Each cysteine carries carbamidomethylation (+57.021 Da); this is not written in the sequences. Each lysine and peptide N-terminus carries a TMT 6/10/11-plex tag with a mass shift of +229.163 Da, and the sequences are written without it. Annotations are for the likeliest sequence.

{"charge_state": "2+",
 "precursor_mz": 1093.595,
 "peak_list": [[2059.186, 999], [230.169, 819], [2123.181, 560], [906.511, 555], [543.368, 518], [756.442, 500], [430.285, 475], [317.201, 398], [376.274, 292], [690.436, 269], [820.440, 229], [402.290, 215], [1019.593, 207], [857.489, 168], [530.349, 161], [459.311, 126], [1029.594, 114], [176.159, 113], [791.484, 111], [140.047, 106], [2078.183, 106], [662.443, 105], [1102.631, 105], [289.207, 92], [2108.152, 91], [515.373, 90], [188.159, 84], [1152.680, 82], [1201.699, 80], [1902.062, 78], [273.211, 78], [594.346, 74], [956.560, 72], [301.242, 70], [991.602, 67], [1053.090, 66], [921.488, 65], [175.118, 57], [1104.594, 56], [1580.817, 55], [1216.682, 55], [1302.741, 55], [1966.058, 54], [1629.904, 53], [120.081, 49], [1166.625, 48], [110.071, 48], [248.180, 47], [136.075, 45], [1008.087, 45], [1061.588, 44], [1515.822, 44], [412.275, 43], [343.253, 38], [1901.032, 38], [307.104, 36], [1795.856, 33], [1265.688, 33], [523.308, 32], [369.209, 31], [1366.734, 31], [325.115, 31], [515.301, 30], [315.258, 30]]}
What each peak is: 376.274 = y1 +K, 523.308 = y2 +M[Oxidation], 594.346 = y3 +A, 820.440 = y5 +PE, 921.488 = y6 +T, 317.201 = b1 +S, 430.285 = b2 +I, 543.368 = b3 +L, 690.436 = b4 +F, 791.484 = b5 +T, 906.511 = b6 +D, 1019.593 = b7 +I, 1166.625 = b8 +M[Oxidation], 1265.688 = b9 +V, 1366.734 = b10 +T, 459.311 = y2-CH4SO, 530.349 = y3-CH4SO, 756.442 = y5-CH4SO, 857.489 = y6-CH4SO, 956.560 = y7-CH4SO, 1216.682 = y9-CH4SO, 412.275 = b2-H2O, 1102.631 = b8-CH4SO, 1201.699 = b9-CH4SO, 1302.741 = b10-CH4SO, 289.207 = a1, 402.290 = a2, 515.373 = a3, 662.443 = a4, 991.602 = a7, 1061.588 = p-CH4SO 2+, 120.081 = imm(F), 230.169 = tag ion
Sequence: SILFTDIM[Oxidation]VTPEAM[Oxidation]K
Confidence in the match: 0.99
Mods: oxidation on M8 and oxidation on M14
Monoisotopic mass: 2185.1780 Da
Explained intensity: 65%
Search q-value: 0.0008
Protein match: VWFA domain-containing protein (NEMVEDRAFT_v1g207953, A7S7E3)
Taxon: Nematostella vectensis
Neutral mass: 2185.175 Da
Residues the ladder does not order: P11-E12

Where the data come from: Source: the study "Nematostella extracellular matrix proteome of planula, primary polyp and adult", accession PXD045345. Source organism: Nematostella vectensis. Recorded for this sample: material: decellularized mesoglea (extracellular matrix). Proteolysis was carried out with trypsin. Instrument = Q Exactive.